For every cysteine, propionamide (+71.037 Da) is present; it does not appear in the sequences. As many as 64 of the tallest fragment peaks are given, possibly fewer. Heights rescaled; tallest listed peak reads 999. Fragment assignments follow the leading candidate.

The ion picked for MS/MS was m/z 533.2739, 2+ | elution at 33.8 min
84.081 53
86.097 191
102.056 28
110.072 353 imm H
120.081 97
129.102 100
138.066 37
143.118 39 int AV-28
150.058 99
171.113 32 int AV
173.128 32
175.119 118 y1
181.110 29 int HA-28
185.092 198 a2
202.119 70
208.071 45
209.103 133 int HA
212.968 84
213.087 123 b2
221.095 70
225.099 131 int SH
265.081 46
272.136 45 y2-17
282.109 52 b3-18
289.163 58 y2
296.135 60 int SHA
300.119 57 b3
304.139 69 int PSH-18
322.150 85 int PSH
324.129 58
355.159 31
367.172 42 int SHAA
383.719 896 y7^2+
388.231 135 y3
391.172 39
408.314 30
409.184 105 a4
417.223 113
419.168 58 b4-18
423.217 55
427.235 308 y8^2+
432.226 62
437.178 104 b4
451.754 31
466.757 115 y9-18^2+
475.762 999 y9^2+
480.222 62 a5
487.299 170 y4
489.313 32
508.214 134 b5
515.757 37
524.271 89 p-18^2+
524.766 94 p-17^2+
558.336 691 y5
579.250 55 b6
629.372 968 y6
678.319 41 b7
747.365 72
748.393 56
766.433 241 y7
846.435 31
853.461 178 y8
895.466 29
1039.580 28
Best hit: DPSHAAVVNR
Conf.: high, 99%
PTMs: none; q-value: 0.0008; Termini: one end was not made by the enzyme

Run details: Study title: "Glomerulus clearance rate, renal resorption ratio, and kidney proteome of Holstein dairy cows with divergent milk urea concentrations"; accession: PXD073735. Sample organism: Bos taurus. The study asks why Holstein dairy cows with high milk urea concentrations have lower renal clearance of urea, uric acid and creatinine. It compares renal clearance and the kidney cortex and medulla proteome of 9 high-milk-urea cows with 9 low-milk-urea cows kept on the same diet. Sample conditions: strain: German Holstein; material: kidney cortex and medulla; medium: total mixed ration, 15% crude protein. For digestion, trypsin was used. Tandem mass spectra were obtained on Q Exactive HF.